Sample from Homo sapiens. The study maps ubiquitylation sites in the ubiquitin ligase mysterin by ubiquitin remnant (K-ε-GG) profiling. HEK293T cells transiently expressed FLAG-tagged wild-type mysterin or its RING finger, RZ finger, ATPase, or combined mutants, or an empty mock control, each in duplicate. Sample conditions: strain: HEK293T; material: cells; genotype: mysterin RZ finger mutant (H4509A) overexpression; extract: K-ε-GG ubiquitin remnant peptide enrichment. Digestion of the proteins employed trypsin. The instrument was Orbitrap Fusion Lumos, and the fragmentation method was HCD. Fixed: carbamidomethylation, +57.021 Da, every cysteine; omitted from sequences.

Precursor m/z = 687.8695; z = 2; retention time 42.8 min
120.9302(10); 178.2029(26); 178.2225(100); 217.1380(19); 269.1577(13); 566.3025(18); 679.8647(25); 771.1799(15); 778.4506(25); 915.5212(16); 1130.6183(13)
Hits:
#1 MLTNHTFIK(gg)R (90%)
Molecular formula: C60H99N19O16S; Precursor mass error: +0.5 ppm; Intensity explained: 26%; Bonds covered: 3 of 9; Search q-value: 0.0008; Protein match: Dual specificity mitogen-activated protein kinase kinase 2 (MAP2K2, P36507); Protein positions: 362-371; Organism: Homo sapiens; Residues the ladder does not order: M1-L2, T3-N4, T6-R10
Peak assignments: 217.1380 is a2+, 778.4506 is y5+, 915.5212 is y6+, 1130.6183 is y8+